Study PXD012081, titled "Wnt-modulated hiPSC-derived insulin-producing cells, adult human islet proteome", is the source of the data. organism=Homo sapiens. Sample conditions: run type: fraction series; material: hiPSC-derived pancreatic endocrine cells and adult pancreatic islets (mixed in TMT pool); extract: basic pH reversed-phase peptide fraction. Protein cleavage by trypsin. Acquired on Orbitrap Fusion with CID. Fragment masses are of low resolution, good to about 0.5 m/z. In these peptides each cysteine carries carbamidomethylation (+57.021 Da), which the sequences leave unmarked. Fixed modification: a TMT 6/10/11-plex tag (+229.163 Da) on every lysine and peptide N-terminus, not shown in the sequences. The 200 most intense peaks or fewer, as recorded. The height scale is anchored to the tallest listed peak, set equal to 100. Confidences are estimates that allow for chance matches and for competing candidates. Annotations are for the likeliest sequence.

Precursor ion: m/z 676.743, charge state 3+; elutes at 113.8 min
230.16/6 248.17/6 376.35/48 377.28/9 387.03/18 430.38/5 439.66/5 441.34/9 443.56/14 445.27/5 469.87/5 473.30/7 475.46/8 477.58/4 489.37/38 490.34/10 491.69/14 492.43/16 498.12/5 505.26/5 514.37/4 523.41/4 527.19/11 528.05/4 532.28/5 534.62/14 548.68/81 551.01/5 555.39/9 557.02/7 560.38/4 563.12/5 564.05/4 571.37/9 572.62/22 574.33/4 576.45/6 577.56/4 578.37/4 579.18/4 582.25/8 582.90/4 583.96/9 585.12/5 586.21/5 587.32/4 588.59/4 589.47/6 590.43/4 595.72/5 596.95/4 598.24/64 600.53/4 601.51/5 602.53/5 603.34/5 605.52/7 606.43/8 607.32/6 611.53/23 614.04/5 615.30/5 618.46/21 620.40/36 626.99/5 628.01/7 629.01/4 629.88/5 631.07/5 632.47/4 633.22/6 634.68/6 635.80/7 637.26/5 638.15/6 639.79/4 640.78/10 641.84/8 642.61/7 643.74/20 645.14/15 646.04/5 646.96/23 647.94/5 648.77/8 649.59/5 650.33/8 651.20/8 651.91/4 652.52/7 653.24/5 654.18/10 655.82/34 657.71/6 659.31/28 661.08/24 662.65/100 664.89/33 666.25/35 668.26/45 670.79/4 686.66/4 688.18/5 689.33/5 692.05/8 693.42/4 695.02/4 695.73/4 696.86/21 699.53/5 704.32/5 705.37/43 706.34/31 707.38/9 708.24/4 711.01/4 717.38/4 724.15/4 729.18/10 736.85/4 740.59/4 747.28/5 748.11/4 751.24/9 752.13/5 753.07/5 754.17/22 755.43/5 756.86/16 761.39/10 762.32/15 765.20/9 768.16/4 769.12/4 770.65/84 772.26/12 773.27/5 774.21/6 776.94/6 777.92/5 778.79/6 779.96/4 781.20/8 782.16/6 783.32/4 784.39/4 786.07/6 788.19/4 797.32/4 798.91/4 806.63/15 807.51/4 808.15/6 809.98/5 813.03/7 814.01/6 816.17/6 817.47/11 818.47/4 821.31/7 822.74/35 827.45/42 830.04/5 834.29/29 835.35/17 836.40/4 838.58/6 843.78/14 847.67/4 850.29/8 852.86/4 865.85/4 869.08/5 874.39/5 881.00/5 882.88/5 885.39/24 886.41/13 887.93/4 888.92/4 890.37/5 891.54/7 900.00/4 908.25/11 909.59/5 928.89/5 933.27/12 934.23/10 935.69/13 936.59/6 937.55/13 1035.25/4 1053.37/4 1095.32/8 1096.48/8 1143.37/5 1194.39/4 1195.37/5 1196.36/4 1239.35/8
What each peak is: 376.35 is y1 +K, 489.37 is y2 +I, 618.46 is y3 +E, 705.37 is y4 +S, 834.29 is y5 +E, 572.62 is y8++ +PIV, 473.30 is b2 +RS, 772.26 is b5 +LGE, 387.03 is b5++, 885.39 is b6 +I, 443.56 is b6++, 491.69 is b7++ +P, 548.68 is b8++ +I, 598.24 is b9++ +V, 662.65 is b10++ +E, 770.65 is b12++ +SE, 827.45 is b13++ +I, 817.47 is y5-NH3, 696.86 is b11-H2O++, 761.39 is b12-H2O++, 377.28 is y1 isotope, 490.34 is y2 isotope, 773.27 is b5 isotope, 818.47 is y5-NH3 isotope, 835.35 is y5 isotope, 886.41 is b6 isotope
Peptide: RSLGEIPIVESEIK 99%
Mods: only the fixed ones
Calculated mass: 2027.2032 Da
Matched intensity: 36%
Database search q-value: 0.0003
From protein: Coatomer subunit beta (COPB1, P53618)
Species: Homo sapiens
Precursor neutral mass: 2027.207 Da
Residues the ladder does not order: R1-S2, L3-E5